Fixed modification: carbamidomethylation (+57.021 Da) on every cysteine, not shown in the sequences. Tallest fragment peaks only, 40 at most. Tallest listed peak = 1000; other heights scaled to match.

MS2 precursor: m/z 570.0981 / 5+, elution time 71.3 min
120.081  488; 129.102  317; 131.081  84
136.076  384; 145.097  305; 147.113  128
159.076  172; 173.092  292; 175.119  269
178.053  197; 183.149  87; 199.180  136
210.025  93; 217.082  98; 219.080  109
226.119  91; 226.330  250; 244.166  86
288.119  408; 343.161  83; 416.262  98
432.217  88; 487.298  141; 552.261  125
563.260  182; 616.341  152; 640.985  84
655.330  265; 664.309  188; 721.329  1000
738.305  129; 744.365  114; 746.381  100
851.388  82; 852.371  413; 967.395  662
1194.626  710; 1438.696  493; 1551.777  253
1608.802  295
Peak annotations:
y1	147.113
b14²⁺	851.388
y1-H2O	129.102
immonium F	120.081
Rank 1: QNFIDPLQNLCDKDLKEIQHHLK, weak
Neutral mass: 2845.454 Da
Apparently also in the isolation window: TGLEDPERYLFVDR (3+), giving b2 159.076, y1 175.119, y9 1194.626, y11 1438.696, y12 1551.777, y13 1608.802

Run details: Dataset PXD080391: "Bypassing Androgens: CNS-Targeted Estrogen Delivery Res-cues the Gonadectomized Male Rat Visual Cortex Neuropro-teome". Source species: Rattus norvegicus. Sample details: strain: Brown Norway; material: visual cortex; treatment: orchiectomy. Proteins were digested with trypsin. Measured on Orbitrap Exploris 480.